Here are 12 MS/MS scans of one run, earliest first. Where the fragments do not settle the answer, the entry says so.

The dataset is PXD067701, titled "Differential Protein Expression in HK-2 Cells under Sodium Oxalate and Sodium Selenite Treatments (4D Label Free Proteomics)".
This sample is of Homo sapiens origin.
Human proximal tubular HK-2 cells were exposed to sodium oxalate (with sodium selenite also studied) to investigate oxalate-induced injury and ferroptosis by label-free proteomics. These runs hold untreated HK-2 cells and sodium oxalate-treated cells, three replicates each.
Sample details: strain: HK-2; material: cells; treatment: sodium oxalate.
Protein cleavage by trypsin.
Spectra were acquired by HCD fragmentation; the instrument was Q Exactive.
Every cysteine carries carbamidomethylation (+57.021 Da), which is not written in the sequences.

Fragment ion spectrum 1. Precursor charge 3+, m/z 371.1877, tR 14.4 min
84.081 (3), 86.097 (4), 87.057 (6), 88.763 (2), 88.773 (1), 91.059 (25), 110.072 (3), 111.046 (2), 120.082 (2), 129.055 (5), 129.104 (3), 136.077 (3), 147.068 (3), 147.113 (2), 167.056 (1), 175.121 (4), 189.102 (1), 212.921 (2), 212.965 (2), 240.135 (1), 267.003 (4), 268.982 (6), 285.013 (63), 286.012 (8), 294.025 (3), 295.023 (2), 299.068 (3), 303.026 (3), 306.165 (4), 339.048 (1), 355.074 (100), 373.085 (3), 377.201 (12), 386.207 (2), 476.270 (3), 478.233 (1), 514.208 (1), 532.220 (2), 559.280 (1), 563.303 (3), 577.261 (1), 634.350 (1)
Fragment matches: 175.121: y1 +R, 306.165: y2 +M, 377.201: y3 +A, 189.102: y3²⁺, 476.270: y4 +V, 563.303: y5 +S, 386.207: y7²⁺ +HA, 532.220: b5-NH3, 87.057: a1, 110.072: imm. H
Best hit: NPEHASVAMR (good)

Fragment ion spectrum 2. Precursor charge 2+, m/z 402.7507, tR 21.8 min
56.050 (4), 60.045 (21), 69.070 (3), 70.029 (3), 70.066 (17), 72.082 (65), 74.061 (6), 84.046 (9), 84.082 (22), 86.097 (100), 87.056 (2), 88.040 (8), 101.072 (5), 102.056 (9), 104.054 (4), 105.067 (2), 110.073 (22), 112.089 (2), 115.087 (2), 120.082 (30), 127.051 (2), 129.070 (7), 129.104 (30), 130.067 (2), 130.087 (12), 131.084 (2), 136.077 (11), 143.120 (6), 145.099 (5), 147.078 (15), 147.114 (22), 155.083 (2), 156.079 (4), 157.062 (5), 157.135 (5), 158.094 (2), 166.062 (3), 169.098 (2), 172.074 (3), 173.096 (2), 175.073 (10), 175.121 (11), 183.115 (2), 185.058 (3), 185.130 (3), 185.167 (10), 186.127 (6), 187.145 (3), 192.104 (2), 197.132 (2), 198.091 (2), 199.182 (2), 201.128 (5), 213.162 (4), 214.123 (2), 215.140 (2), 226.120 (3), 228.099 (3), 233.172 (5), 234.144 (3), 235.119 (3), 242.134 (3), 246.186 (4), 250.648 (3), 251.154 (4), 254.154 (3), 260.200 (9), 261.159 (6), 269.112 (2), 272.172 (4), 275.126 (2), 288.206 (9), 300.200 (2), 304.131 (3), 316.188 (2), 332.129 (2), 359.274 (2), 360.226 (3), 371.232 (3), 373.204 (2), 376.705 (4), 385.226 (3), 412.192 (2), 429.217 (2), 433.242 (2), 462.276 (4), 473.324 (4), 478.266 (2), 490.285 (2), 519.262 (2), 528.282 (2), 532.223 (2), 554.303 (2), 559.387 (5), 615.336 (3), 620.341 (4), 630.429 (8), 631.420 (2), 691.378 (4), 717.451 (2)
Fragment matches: 147.114: y1 +K, 260.200: y2 +L, 559.387: y5 +SLV, 630.429: y6 +A, 717.451: y7 +S, 175.073: b2 +SS, 129.104: y1-H2O, 130.087: y1-NH3, 157.062: b2-H2O, 228.099: b3-H2O, 60.045: a1, 147.078: a2, 371.232: internal ASLV, 72.082: imm. V, 84.082: imm. K-NH3, 86.097: imm. L/I
Best hit: SSASLVLK (fair)

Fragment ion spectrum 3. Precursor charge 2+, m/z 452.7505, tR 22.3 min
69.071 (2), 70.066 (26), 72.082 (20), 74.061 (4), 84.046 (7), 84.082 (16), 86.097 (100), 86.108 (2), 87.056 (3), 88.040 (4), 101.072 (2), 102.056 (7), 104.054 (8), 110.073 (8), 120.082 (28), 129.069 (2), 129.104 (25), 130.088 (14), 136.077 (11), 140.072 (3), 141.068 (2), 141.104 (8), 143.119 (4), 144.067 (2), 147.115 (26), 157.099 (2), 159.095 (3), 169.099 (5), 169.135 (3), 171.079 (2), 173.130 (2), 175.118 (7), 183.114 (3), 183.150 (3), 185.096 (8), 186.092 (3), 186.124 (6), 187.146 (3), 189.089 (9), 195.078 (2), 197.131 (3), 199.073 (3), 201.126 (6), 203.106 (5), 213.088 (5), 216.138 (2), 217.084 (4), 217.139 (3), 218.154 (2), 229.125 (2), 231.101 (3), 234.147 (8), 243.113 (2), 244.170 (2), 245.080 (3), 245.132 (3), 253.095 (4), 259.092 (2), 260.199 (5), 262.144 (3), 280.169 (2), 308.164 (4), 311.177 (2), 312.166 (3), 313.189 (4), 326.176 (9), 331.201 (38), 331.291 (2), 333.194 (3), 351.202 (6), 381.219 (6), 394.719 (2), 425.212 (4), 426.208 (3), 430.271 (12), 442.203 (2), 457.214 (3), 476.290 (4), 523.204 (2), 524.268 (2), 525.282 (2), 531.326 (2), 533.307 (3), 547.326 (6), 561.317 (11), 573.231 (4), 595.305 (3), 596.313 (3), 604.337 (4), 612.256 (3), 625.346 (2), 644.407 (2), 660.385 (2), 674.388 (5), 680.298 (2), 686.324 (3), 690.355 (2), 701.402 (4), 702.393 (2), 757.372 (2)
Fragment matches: 147.115: y1 +K, 234.147: y2 +S, 331.201: y3 +P, 430.271: y4 +V, 561.317: y5 +M, 231.101: b2 +ET, 129.104: y1-H2O, 130.088: y1-NH3, 216.138: y2-H2O, 313.189: y3-H2O, 213.088: b2-H2O, 326.176: b3-H2O, 457.214: b4-H2O, 102.056: a1, 203.106: a2, 157.099: internal PS-CO, 169.135: internal VP-CO, 185.096: internal PS, 197.131: internal VP, 217.139: internal LM-CO, 245.132: internal LM, 70.066: imm. P, 72.082: imm. V, 74.061: imm. T, 84.046: imm. E-H2O, 84.082: imm. K-NH3, 86.097: imm. L/I, 104.054: imm. M
Best hit: ETLMVPSK (firm)

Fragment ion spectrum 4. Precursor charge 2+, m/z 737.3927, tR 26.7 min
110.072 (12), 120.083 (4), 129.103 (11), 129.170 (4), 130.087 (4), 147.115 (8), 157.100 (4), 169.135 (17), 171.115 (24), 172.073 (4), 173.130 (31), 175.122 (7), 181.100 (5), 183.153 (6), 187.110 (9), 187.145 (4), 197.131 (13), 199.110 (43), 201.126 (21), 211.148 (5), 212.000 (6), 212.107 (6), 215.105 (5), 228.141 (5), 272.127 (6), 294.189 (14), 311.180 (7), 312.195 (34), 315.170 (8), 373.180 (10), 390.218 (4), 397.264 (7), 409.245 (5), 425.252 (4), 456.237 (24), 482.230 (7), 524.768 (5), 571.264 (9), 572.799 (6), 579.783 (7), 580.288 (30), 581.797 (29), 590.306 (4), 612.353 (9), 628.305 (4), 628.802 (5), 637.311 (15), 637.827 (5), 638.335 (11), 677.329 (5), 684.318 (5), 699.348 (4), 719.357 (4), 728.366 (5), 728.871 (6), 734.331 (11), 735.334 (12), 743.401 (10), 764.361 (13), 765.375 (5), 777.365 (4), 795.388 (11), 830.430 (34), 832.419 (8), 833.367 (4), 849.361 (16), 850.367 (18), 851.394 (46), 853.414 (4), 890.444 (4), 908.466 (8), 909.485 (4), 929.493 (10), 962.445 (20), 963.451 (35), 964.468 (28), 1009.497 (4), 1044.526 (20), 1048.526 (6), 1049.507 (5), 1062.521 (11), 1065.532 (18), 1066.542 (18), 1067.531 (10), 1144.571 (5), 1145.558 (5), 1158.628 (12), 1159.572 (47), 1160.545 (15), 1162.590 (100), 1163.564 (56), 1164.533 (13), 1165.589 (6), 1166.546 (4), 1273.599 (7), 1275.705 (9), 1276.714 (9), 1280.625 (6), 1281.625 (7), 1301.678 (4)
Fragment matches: 175.122: y1 +R, 390.218: y3 +NT, 590.306: y5 +AE, 677.329: y6 +S, 764.361: y7 +S, 851.394: y8 +S, 964.468: y9 +I, 1065.532: y10 +T, 1162.590: y11 +P, 581.797: y11²⁺, 638.335: y12²⁺ +L, 199.110: b2 +TP, 312.195: b3 +L, 409.245: b4 +P, 373.180: y3-NH3, 833.367: y8-H2O, 1144.571: y11-H2O, 1145.558: y11-NH3, 572.799: y11-H2O²⁺, 181.100: b2-H2O, 294.189: b3-H2O, 1066.542: b11-H2O, 1281.625: b13-H2O, 171.115: a2, 728.871: prec-NH3²⁺
Best hit: TPLPTISSSAENTR (firm)

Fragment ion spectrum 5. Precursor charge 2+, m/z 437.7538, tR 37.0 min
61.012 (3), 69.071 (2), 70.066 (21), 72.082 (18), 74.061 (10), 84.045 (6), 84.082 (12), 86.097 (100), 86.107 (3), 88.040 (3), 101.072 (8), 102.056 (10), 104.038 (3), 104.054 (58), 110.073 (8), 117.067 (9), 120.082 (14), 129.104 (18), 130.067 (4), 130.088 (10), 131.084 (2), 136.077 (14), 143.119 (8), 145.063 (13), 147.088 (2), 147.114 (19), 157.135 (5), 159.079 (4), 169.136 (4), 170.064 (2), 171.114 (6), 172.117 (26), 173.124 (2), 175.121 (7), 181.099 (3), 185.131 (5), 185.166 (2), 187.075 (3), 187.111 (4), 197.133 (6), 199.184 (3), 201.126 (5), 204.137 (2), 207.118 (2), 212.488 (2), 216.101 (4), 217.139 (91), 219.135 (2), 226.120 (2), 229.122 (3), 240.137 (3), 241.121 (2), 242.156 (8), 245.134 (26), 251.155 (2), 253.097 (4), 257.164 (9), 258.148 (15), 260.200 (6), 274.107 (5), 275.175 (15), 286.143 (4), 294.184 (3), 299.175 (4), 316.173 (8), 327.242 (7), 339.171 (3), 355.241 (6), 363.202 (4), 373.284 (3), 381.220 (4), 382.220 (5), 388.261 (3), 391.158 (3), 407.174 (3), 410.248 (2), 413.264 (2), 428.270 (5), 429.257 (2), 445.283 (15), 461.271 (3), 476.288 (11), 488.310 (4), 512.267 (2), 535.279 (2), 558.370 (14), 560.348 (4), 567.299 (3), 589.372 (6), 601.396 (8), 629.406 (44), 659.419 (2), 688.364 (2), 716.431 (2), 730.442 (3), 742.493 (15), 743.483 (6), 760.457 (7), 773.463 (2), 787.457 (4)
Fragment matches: 147.114: y1 +K, 260.200: y2 +L, 373.284: y3 +I, 488.310: y4 +D, 601.396: y5 +L, 730.442: y6 +E, 787.457: y7 +G, 145.063: b2 +SG, 274.107: b3 +E, 129.104: y1-H2O, 130.088: y1-NH3, 117.067: a2, 84.045: imm. E-H2O, 84.082: imm. K-NH3, 86.097: imm. L/I, 88.040: imm. D, 102.056: imm. E
Best hit: SGELDILK (good)

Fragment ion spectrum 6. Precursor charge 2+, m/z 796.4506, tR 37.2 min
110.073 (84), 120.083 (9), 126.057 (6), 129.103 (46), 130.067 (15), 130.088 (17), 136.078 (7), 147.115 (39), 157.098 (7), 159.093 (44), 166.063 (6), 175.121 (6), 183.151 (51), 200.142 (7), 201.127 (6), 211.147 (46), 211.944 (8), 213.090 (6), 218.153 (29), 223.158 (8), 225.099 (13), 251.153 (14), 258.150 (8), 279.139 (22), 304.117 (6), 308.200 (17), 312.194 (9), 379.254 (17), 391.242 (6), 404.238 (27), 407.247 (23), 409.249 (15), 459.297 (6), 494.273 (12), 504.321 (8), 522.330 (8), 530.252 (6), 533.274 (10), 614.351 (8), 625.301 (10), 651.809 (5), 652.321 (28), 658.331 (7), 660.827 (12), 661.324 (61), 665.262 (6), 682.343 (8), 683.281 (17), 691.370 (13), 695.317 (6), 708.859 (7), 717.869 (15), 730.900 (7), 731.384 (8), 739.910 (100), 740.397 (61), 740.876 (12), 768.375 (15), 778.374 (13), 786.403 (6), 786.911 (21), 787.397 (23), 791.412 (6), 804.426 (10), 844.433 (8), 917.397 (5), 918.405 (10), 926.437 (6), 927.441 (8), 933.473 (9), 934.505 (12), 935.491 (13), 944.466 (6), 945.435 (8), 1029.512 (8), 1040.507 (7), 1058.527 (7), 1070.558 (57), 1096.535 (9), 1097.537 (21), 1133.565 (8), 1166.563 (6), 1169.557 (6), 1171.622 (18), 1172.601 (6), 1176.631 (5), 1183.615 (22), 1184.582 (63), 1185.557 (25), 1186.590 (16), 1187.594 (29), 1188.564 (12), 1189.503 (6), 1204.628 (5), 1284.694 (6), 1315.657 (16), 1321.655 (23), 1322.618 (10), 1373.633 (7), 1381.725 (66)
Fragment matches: 147.115: y1 +K, 459.297: y4 +ALQ, 1070.558: y9, 1171.622: y10 +T, 1284.694: y11 +L, 1381.725: y12 +P, 691.370: y12²⁺, 739.910: y13²⁺ +P, 211.147: b2 +LP, 308.200: b3 +P, 522.330: b5 +LT, 1204.628: b11, 129.103: y1-H2O, 130.088: y1-NH3, 258.150: y2-NH3, 730.900: y13-H2O²⁺, 731.384: y13-NH3²⁺, 504.321: b5-H2O, 1187.594: b11-NH3, 183.151: a2, 1176.631: a11, 312.194: internal PLT, 409.249: internal PPLT
Best hit: LPPLTPEQQEALQK (firm)

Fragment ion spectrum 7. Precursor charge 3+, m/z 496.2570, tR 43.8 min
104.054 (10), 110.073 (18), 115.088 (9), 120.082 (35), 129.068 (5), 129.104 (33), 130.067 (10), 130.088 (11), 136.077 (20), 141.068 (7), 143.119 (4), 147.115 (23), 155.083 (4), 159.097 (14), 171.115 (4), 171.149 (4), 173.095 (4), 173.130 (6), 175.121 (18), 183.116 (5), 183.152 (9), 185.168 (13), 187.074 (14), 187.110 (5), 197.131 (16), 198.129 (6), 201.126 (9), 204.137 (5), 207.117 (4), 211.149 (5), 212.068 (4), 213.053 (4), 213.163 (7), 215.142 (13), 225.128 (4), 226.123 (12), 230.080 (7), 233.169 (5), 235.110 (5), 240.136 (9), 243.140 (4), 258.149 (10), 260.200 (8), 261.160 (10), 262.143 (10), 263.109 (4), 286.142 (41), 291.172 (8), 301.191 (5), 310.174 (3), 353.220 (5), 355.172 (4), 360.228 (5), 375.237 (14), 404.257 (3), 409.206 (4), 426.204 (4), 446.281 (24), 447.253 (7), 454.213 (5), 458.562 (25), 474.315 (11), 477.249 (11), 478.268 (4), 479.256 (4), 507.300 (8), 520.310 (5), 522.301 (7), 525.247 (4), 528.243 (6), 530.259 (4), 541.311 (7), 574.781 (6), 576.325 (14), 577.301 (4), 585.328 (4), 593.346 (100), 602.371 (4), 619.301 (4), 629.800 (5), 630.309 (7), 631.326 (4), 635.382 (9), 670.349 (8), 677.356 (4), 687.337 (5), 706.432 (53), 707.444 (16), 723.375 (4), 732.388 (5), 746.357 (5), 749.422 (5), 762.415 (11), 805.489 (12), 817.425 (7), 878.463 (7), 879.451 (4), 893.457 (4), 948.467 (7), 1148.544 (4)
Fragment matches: 147.115: y1 +K, 204.137: y2 +G, 291.172: y3 +S, 404.257: y4 +L, 541.311: y5 +H, 670.349: y6 +E, 817.425: y7 +F, 409.206: y7²⁺, 948.467: y8 +M, 1148.544: y10 +AE, 574.781: y10²⁺, 687.337: y12²⁺ +PQ, 458.562: y12³⁺, 211.149: b2 +LP, 129.104: y1-H2O, 130.088: y1-NH3, 187.110: y2-NH3, 530.259: y9-H2O²⁺, 629.800: y11-H2O²⁺, 183.152: a2, 104.054: imm. M, 110.073: imm. H, 120.082: imm. F
Best hit: LPQAEMFEHLSGK (firm)

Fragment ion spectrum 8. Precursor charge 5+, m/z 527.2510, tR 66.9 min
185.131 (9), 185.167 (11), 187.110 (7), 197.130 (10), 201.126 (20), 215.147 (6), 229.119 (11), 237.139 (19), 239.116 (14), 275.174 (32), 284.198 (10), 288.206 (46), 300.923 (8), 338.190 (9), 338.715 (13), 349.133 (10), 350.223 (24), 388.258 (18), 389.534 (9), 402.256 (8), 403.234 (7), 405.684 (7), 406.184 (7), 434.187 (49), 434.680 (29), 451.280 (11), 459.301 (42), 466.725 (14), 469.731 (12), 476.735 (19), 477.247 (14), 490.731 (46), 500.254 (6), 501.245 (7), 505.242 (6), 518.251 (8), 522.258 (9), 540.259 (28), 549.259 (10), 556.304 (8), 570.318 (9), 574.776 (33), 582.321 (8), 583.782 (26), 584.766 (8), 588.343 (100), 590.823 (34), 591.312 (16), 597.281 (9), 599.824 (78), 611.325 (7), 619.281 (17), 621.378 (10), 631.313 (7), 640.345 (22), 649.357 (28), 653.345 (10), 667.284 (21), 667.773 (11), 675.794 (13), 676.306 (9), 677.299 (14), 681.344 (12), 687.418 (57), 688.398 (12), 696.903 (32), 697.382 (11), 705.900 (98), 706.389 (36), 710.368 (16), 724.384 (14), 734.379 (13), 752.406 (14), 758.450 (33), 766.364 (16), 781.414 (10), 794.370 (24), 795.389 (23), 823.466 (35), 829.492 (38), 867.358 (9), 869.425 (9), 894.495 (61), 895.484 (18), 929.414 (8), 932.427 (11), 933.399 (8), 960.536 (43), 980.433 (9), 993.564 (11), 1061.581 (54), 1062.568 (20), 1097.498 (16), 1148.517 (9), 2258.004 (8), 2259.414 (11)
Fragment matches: 288.206: y2 +LR, 403.234: y3 +N(+0.98), 518.251: y4 +D, 932.427: y7 +HNY, 466.725: y7²⁺, 597.281: y9²⁺ +NF, 677.299: y10²⁺ +C, 867.358: b7, 434.187: b7²⁺, 980.433: b8 +L, 490.731: b8²⁺, 540.259: b9²⁺ +V, 583.782: b10²⁺ +S, 500.254: y4-H2O, 501.245: y4-NH3, 1148.517: b10-H2O, 574.776: b10-H2O²⁺, 631.313: b11-H2O²⁺
Best hit: GIHFCHDLVSLCNFHNYDN(+0.98)LR (good)

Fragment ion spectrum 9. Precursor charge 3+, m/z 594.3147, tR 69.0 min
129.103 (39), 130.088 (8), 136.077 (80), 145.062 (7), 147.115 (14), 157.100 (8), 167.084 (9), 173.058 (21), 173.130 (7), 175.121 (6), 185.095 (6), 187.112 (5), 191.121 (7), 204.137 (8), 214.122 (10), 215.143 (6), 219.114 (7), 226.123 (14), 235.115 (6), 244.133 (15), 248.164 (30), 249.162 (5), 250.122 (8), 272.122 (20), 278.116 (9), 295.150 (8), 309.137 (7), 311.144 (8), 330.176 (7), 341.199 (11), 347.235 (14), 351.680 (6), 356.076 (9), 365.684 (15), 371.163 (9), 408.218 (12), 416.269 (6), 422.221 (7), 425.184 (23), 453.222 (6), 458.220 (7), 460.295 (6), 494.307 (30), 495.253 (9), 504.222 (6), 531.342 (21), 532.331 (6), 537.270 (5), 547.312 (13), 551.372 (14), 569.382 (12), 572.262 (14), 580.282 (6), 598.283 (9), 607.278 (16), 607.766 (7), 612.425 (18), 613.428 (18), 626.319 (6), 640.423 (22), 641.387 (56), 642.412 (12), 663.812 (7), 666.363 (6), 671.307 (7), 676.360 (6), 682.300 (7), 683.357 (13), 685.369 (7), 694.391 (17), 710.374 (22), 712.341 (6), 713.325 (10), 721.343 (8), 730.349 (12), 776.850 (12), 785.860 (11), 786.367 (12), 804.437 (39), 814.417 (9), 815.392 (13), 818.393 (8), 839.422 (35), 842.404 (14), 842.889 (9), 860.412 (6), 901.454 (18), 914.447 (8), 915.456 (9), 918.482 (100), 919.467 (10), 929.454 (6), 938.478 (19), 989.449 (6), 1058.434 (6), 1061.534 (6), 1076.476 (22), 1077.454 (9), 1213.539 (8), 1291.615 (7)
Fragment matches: 175.121: y1 +R, 416.269: y3 +LQ, 547.312: y4 +M, 710.374: y5 +Y, 839.422: y6 +E, 938.478: y7 +V, 730.349: b6, 365.684: b6²⁺, 422.221: b7²⁺ +I, 598.283: b5-H2O, 712.341: b6-H2O, 713.325: b6-NH3, 136.077: imm. Y
Best hit: LPHMHNIVEYMLQR (good)

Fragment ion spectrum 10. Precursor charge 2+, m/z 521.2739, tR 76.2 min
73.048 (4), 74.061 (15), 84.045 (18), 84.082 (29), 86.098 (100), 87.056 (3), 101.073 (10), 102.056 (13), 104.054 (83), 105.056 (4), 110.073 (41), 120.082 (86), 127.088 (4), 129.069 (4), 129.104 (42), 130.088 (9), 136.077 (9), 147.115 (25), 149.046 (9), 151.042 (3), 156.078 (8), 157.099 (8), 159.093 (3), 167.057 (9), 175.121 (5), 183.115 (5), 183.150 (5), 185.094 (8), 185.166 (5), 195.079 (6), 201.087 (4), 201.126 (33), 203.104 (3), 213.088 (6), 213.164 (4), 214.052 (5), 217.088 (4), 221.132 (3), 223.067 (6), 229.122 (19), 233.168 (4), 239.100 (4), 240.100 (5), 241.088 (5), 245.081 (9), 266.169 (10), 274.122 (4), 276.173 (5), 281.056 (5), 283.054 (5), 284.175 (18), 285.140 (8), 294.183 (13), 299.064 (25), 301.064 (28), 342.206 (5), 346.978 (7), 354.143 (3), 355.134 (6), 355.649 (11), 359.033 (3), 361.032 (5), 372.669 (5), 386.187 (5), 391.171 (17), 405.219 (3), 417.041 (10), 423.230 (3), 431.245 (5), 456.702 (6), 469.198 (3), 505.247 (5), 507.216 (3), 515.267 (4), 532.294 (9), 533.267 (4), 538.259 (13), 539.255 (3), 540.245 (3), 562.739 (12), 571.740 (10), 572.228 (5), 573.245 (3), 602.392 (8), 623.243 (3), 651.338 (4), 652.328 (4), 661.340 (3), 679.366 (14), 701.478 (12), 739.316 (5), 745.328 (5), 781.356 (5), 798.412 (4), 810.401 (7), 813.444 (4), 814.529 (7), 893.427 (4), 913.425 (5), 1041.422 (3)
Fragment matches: 147.115: y1 +K, 423.230: y3 +FE, 538.259: y4 +D, 798.412: y6 +IF, 129.104: y1-H2O, 130.088: y1-NH3, 405.219: y3-H2O, 84.045: imm. E-H2O, 84.082: imm. K-NH3, 86.098: imm. L/I, 102.056: imm. E, 120.082: imm. F
Best hit: KDIFDFEK (tentative); KDIFDEFK (speculative)

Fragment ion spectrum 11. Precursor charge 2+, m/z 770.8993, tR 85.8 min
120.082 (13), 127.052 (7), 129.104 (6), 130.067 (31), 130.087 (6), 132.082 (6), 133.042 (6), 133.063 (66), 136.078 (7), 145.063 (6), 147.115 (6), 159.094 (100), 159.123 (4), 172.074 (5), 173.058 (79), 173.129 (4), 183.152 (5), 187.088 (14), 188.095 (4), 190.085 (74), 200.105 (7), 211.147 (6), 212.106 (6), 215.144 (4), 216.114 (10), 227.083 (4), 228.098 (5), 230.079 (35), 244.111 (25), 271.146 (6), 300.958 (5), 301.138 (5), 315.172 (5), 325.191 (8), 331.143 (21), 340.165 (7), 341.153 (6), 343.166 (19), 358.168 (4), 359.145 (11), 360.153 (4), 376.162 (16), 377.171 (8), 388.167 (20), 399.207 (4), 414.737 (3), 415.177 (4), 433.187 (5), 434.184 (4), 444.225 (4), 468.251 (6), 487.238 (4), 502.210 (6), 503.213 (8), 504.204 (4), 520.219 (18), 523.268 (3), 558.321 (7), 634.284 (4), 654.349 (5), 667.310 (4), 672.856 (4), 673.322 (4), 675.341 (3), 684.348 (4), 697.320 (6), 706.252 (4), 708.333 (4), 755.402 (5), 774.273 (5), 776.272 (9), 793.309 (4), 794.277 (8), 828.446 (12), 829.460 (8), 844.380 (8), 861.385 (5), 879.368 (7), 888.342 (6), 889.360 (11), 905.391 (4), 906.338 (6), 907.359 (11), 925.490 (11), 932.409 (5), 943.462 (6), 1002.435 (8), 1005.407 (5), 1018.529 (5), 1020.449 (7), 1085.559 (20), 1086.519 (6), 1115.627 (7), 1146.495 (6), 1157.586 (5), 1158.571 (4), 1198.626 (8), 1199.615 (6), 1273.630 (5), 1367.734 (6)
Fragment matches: 147.115: y1 +K, 468.251: y4 +SFS, 654.349: y6 +SV, 755.402: y7 +T, 1085.559: y10 +CGI, 1198.626: y11 +I, 230.079: b2 +DN, 343.166: b3 +I, 129.104: y1-H2O, 130.087: y1-NH3, 315.172: a3, 120.082: imm. F
Best hit: DNIICGITSVSFSK (good)

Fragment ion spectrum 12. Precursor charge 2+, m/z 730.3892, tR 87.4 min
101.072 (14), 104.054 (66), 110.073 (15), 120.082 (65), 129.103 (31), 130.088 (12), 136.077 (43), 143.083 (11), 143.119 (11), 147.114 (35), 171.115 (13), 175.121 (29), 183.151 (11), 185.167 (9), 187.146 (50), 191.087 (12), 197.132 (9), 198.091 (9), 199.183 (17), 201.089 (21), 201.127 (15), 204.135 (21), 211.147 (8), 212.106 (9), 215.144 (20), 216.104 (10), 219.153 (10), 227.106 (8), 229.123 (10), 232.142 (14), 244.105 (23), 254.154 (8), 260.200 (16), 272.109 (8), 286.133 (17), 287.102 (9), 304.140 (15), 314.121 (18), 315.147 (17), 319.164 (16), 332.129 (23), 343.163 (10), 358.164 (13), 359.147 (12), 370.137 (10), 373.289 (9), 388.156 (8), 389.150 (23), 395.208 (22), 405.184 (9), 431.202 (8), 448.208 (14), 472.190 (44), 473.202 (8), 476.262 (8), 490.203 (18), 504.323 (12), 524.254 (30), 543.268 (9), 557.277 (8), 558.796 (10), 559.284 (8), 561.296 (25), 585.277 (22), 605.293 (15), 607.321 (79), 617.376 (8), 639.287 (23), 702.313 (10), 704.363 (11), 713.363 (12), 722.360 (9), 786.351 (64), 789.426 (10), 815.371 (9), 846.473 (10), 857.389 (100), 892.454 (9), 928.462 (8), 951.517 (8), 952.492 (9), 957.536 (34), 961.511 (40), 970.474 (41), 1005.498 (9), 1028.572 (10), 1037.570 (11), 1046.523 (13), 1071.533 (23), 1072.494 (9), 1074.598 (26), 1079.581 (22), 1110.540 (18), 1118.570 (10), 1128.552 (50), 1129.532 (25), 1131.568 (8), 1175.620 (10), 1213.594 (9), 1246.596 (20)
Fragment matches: 147.114: y1 +K, 476.262: y4 +SLE, 789.426: y7 +ELA, 1046.523: y9 +EQ, 244.105: b2 +GW, 315.147: b3 +A, 130.088: y1-NH3, 1128.552: y10-NH3
Best hit: GWAVEQELASLEK (speculative)